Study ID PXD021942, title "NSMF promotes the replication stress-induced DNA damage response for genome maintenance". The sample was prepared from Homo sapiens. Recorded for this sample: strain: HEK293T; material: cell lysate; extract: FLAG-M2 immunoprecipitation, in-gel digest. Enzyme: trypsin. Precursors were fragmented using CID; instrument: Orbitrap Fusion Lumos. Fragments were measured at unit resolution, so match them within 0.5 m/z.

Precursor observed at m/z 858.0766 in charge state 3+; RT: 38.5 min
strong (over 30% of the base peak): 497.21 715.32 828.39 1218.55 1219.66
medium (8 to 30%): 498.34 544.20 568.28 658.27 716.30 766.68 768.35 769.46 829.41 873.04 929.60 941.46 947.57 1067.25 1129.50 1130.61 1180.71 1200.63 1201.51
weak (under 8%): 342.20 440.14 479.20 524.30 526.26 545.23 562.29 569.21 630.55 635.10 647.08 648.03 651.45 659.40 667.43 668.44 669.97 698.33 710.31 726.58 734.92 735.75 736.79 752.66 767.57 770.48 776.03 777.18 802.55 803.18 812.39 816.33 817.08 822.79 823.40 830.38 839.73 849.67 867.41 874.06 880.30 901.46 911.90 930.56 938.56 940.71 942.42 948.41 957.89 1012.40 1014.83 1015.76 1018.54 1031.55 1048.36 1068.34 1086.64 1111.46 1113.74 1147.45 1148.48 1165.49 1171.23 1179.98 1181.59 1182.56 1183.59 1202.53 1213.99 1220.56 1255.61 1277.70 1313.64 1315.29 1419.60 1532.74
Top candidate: VNPEPNVIHIM[Oxidation]GC[Trioxidation]YILGNPNGEK [good]
Explained intensity: 29%
Bond coverage: 11 of 22
Species: Homo sapiens
Neutral mass: 2571.208 Da
Interpreted peaks: 440.14 b(4), 526.26 y(5)-H2O, 544.20 y(5), 545.23 y(5) M+1, 658.27 y(6), 715.32 y(7), 716.30 y(7) M+1, 734.92 b(13)^2, 816.33 b(14)^2, 828.39 y(8), 829.41 y(8) M+1, 873.04 b(15)^2, 911.90 y(16)^2, 929.60 b(16)^2, 941.46 y(9), 942.42 y(9) M+1, 957.89 b(17)^2, 1018.54 y(18)^2, 1067.25 y(19)^2, 1179.98 y(21)^2, 1255.61 y(11)